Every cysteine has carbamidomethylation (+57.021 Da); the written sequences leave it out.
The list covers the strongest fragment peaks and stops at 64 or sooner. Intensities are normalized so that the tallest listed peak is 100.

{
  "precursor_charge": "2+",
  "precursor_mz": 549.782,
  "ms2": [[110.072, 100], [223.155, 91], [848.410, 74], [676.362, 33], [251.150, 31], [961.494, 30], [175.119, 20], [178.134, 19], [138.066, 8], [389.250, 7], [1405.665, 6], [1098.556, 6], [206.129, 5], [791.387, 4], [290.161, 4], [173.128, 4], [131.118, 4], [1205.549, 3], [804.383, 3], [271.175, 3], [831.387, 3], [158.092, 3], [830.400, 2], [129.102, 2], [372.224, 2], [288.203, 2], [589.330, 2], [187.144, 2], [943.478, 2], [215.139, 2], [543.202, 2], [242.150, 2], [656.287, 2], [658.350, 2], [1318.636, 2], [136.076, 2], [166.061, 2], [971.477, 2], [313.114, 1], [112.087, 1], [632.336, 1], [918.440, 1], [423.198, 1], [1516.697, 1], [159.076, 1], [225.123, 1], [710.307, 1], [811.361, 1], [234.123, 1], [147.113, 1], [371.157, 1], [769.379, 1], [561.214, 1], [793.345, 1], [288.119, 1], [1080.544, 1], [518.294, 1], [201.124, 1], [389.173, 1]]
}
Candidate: HIGDSAETIR (confidence 99%)
Elemental formula: C45H75N15O17
Interpreted peaks:
mz,ion
175.12,y1
288.20,y2
389.25,y3
518.29,y4
589.33,y5
676.36,y6
791.39,y7
848.41,y8
961.49,y9
251.15,b2
423.20,b4
710.31,b7
811.36,b8
158.09,y1-NH3
271.18,y2-NH3
372.22,y3-NH3
658.35,y6-H2O
830.40,y8-H2O
831.39,y8-NH3
943.48,y9-H2O
290.16,b3-H2O
793.35,b8-H2O
223.16,a2
1098.56,precursor
159.08,int. SA
187.14,int. TI-CO
215.14,int. TI
288.12,int. SAE
110.07,imm H
112.09,imm R-NH3

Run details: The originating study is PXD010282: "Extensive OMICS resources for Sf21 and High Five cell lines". Species in the dataset: Spodoptera frugiperda and Trichoplusia ni. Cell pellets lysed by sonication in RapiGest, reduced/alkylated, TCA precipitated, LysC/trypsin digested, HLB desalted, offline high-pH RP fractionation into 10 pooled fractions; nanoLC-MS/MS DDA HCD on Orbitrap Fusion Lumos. Conditions of this sample: strain: Sf21; material: cells; extract: tryptic peptides, high pH reversed-phase prefractionated; method: MaxQuant Andromeda peak list, HCD FTMS. Protein cleavage by trypsin. Note that fragments of known charge are reported as if singly charged.